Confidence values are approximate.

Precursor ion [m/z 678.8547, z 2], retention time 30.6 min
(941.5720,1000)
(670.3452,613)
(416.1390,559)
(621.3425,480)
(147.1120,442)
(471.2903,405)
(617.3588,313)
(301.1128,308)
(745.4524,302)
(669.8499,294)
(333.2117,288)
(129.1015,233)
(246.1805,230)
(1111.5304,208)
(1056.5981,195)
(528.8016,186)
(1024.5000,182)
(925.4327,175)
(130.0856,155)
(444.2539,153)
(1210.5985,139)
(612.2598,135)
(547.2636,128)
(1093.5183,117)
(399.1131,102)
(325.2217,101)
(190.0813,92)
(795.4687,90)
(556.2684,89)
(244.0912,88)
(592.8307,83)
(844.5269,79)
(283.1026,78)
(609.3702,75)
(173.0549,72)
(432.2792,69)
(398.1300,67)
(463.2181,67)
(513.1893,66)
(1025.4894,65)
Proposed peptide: N[+0.9840]GQDPVKGQVSVK
Reliability: near certain
Modified residues: deamidation on N1
Chemical formula: C57H97N17O21
Calculated monoisotopic mass: 1355.7045 Da
Error: -7.1 ppm
Matched intensity: 95%
Bonds covered: 11 of 12
Protein: Elafin (PI3, P19957)
Location: 42-54
Species: Homo sapiens
Stretches of unproven order: G8-Q9
Peaks accounted for: y1-H2O = 129.10, y1-NH3 = 130.09, y1 = 147.11, b2 = 173.05, int. QD = 244.09, y2 = 246.18, b3-H2O = 283.10, b3 = 301.11, int. PVK = 325.22, y3 = 333.21, b4-H2O = 398.13, b4-NH3 = 399.11, b4 = 416.14, y4 = 432.28, b9^2+ = 463.22, y9^2+ = 471.29, b5 = 513.19, y10^2+ = 528.80, b11-H2O^2+ = 547.26, b11^2+ = 556.27, y11^2+ = 592.83, int. PVKGQV = 609.37, b6 = 612.26, y6 = 617.36, y12^2+ = 621.34, parent-H2O^2+ = 669.85, parent-NH3^2+ = 670.35, y7 = 745.45, y8 = 844.53, b9 = 925.43, y9 = 941.57, b10 = 1024.50, y10 = 1056.60, b11-H2O = 1093.52, b11 = 1111.53, b12 = 1210.60

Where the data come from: Sample from Homo sapiens. Ions fragmented via HCD.